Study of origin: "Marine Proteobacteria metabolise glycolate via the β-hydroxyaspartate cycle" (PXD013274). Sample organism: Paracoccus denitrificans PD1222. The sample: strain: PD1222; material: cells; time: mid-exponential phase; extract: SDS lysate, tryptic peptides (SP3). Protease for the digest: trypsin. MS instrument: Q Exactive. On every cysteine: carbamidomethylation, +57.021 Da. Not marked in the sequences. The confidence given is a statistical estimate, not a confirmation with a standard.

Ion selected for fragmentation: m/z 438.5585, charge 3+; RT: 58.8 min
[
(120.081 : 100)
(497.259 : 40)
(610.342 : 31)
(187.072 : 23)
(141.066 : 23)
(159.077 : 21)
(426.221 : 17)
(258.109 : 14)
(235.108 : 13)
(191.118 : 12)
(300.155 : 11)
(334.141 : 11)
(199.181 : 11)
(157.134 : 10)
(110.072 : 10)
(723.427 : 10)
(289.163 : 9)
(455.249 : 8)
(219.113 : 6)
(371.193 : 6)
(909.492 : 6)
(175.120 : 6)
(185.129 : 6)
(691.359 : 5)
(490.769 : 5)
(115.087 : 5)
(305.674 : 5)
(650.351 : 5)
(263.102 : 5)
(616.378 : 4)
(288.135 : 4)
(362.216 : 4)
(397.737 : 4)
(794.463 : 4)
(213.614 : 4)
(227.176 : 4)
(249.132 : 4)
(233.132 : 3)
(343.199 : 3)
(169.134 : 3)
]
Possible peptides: {"ADFADALIAHGGR": "99%"}
Calculated mass: 1312.6524 Da; Explained intensity: 88%; Bond coverage: 10 of 12; Protein match: PIN domain-containing protein (Pden_3176, A1B6W3); Protein positions: 95-107
Labelled peaks: 110.072 [imm(H)]; 120.081 [imm(F)]; 157.134 [internal AL-28]; 159.077 [a2]; 175.120 [y1]; 185.129 [internal AL]; 187.072 [b2]; 191.118 [internal FA-28]; 199.181 [internal LI-28]; 213.614 [y4^2+]; 219.113 [internal FA]; 227.176 [internal LI]; 235.108 [internal DF-28]; 249.132 [y5^2+]; 258.109 [internal ADA]; 263.102 [internal DF]; 289.163 [y3]; 300.155 [internal DAL]; 305.674 [y6^2+]; 334.141 [b3]; 362.216 [y7^2+]; 371.193 [internal ADAL]; 397.737 [y8^2+]; 426.221 [y4]; 455.249 [y9^2+]; 490.769 [y10^2+]; 497.259 [y5]; 610.342 [y6]; 723.427 [y7]; 794.463 [y8]; 909.492 [y9]